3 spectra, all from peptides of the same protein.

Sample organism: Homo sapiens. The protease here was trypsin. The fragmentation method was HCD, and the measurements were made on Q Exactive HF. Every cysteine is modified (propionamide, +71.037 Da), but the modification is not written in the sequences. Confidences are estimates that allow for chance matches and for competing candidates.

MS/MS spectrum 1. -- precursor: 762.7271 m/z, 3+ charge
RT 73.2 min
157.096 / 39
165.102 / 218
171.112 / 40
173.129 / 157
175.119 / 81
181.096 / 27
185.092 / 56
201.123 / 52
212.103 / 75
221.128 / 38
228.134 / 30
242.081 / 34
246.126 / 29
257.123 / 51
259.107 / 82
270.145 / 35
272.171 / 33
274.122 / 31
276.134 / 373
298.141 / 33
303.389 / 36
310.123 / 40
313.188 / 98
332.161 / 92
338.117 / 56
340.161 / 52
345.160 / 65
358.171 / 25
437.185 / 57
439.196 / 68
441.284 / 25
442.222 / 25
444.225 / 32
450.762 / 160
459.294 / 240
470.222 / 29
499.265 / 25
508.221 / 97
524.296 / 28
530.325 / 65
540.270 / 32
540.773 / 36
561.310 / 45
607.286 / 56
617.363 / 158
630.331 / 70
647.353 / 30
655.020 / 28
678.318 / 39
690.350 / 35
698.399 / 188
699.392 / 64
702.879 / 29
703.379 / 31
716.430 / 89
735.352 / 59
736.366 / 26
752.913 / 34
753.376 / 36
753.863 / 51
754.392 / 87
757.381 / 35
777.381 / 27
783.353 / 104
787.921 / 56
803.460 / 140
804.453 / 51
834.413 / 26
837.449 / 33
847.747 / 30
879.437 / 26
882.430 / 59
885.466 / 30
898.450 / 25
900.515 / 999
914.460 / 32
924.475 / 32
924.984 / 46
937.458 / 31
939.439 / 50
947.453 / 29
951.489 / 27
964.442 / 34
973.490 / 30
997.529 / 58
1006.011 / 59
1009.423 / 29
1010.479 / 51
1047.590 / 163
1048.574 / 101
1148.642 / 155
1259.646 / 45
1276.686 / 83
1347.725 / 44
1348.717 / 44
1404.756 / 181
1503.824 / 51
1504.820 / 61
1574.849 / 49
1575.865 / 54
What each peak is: 459.29 [y_4] | 530.33 [y_5 +A] | 617.36 [y_6 +S] | 716.43 [y_7 +V] | 803.46 [y_8 +S] | 900.52 [y_9 +P] | 450.76 [y_9^2+] | 1047.59 [y_10 +F] | 524.30 [y_10^2+] | 1148.64 [y_11 +T] | 1276.69 [y_12 +Q] | 1347.73 [y_13 +A] | 1404.76 [y_14 +G] | 702.88 [y_14^2+] | 1503.82 [y_15 +V] | 1574.85 [y_16 +A] | 787.92 [y_16^2+] | 837.45 [y_17^2+ +V] | 924.48 [y_18^2+ +C] | 1006.01 [y_19^2+ +Y] | 276.13 [b_2 +FQ] | 439.20 [b_3 +Y] | 783.35 [b_6 +CVA] | 882.43 [b_7 +V] | 939.44 [b_8 +G] | 1010.48 [b_9 +A] | 441.28 [y_4-H2O] | 699.39 [y_7-NH3] | 1259.65 [y_12-NH3] | 630.33 [y_12-NH3^2+] | 259.11 [b_2-NH3] | 157.10 [int VG] | 171.11 [int VA] | 185.09 [int PS] | 228.13 [int AVG] | 246.13 [int CV-CO] | 257.12 [int GAQ] | 274.12 [int CV] | 310.12 [int YC-CO] | 313.19 [int PSK] | 332.16 [int FPS] | 338.12 [int YC] | 345.16 [int CVA] | 358.17 [int GAQT] | 437.19 [int YCV] | 444.23 [int CVAV] | 508.22 [int YCVA] | 703.38 [y_14^2+ isotope] | 924.98 [y_18^2+ isotope] | 1348.72 [y_13 isotope] | 1504.82 [y_15 isotope] | 1575.87 [y_16 isotope]
Interpretation: FQYCVAVGAQTFPSVSAPSKK - confident

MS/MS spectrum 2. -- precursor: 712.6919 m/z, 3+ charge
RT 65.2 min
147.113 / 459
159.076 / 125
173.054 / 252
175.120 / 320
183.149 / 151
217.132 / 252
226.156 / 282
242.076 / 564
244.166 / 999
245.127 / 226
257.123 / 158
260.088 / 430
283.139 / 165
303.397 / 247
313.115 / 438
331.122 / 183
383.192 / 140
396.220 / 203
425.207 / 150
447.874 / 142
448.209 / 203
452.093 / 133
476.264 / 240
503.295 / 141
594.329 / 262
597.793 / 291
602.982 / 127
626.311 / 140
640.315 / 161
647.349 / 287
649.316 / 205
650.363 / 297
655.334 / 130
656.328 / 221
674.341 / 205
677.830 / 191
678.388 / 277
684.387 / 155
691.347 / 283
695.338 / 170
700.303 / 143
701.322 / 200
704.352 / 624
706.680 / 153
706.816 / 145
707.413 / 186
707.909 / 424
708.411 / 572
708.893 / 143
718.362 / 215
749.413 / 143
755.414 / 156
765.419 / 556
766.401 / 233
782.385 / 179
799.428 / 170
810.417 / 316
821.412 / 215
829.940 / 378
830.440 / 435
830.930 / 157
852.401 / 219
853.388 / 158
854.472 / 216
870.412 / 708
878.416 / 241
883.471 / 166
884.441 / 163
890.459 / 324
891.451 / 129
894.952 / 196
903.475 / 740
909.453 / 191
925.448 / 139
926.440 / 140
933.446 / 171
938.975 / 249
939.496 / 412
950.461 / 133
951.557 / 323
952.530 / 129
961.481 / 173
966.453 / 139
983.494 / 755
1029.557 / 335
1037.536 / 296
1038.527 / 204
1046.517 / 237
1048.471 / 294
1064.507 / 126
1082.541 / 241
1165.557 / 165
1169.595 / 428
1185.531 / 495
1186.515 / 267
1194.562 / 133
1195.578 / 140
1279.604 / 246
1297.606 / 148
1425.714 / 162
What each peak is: 147.11 [y_1 +K] | 244.17 [y_2 +P] | 594.33 [y_5 +VNH] | 707.41 [y_6 +I] | 854.47 [y_7 +F] | 951.56 [y_8 +P] | 707.91 [y_12^2+] | 765.42 [y_13^2+ +D] | 829.94 [y_14^2+ +E] | 903.48 [y_15^2+ +F] | 173.05 [b_2 +DG] | 260.09 [b_3 +S] | 331.12 [b_4 +A] | 1048.47 [b_10] | 1185.53 [b_11 +H] | 821.41 [b_15^2+] | 878.42 [b_16^2+ +N] | 226.16 [y_2-H2O] | 894.95 [y_15-NH3^2+] | 242.08 [b_3-H2O] | 313.12 [b_4-H2O] | 706.82 [b_13-NH3^2+] | 706.68 [precursor-H2O^3+] | 708.41 [y_12^2+ isotope] | 830.44 [y_14^2+ isotope]
Interpretation: DGSAFEDGLRHPFIVNHPK - confident

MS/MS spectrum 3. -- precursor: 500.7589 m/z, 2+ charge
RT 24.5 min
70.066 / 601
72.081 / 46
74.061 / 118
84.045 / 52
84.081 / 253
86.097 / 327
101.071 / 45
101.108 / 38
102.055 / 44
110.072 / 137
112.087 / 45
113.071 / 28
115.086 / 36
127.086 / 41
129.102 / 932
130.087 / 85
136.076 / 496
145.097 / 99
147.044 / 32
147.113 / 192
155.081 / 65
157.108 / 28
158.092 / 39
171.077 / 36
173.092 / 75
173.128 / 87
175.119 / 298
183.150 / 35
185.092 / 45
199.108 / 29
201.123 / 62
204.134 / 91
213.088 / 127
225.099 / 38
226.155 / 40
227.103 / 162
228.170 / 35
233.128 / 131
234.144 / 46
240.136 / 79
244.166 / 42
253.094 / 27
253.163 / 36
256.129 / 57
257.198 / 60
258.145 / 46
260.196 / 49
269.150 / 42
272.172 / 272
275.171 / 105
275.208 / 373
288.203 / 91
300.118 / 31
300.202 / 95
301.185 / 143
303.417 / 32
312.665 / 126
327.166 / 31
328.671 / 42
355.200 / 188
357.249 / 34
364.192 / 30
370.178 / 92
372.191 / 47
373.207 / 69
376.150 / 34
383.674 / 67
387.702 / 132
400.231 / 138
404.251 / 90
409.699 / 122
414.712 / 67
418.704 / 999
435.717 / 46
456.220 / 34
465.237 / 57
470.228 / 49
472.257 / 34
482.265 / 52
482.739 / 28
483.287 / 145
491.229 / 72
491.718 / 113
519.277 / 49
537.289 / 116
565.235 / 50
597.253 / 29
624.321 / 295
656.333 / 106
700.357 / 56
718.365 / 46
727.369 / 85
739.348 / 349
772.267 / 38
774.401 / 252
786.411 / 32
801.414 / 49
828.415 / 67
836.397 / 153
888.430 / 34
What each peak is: 147.11 [y_1 +K] | 204.13 [y_2 +G] | 404.25 [y_4 +LS] | 519.28 [y_5 +D] | 656.33 [y_6 +H] | 328.67 [y_6^2+] | 727.37 [y_7 +A] | 364.19 [y_7^2+] | 828.42 [y_8 +T] | 414.71 [y_8^2+] | 465.24 [y_9^2+ +T] | 173.09 [b_2 +AT] | 597.25 [b_6] | 129.10 [y_1-H2O] | 130.09 [y_1-NH3] | 155.08 [b_2-H2O] | 256.13 [b_3-H2O] | 327.17 [b_4-H2O] | 836.40 [b_9-H2O] | 418.70 [b_9-H2O^2+] | 145.10 [a_2] | 240.14 [int LSG-H2O] | 258.15 [int LSG] | 74.06 [immonium T] | 84.08 [immonium K-NH3] | 86.10 [immonium L/I] | 101.11 [immonium K] | 110.07 [immonium H]
Interpretation: ATTAHDLSGK - confident

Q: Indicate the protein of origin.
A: Double-stranded RNA-specific adenosine deaminase (ADAR, P55265).

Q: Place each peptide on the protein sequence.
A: ATTAHDLSGK (155-164), FQYCVAVGAQTFPSVSAPSKK (646-666), DGSAFEDGLRHPFIVNHPK (1087-1105).

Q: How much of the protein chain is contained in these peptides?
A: Coverage by residue: 50 of 1226 (4%).